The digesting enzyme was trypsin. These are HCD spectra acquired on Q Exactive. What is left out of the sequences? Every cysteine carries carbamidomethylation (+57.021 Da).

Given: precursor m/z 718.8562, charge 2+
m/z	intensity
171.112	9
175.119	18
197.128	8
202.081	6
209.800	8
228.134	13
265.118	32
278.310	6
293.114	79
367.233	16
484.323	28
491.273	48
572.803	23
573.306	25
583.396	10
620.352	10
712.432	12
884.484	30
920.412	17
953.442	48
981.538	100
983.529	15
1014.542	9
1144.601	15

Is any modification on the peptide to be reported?
No, there is none to report.

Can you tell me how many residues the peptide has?
It has 12 residues.

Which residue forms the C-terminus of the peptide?
Arginine, i.e. R.

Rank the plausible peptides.
YEYPGDEVPVIR
How sure: 99%

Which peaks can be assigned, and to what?
y1 = 175.12; y4 = 484.32; y5 = 583.40; y6 = 712.43; y8 = 884.48; y9 = 981.54; y9^2+ = 491.27; y10 = 1144.60; y10^2+ = 572.80; b2 = 293.11; a2 = 265.12; int VP = 197.13; y10^2+ iso1 = 573.31

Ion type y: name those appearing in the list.
y1, y4, y5, y6, y8, y9 and y10.

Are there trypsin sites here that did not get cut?
No missed sites.